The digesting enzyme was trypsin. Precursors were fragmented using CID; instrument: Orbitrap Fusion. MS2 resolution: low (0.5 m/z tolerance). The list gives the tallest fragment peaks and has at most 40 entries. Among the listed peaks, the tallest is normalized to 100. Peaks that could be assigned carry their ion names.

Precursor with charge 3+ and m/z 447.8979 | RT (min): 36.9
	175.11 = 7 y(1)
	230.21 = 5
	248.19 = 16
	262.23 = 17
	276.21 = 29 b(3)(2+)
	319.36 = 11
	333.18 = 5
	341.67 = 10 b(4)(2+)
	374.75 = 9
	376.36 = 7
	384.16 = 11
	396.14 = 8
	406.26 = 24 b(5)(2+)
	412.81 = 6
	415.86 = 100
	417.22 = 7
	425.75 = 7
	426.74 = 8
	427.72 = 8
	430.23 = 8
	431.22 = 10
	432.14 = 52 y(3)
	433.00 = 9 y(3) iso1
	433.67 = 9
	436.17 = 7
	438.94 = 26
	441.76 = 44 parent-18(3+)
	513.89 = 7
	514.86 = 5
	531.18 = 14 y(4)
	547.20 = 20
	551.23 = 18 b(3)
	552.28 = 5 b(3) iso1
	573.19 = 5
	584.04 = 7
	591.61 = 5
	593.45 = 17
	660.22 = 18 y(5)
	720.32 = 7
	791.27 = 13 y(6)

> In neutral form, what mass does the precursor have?
1340.672 Da. Working: subtract the proton mass 1.00728 from the m/z, then multiply by 3.

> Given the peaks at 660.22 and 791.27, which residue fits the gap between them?
The step is 131.05; methionine (M) has residue mass 131.04 and matches it.

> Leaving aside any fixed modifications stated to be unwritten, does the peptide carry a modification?
Yes; a TMT 6/10/11-plex tag on the N-terminus.

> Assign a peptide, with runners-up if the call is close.
(tmt)-SPHMEVQER (confidence 99%)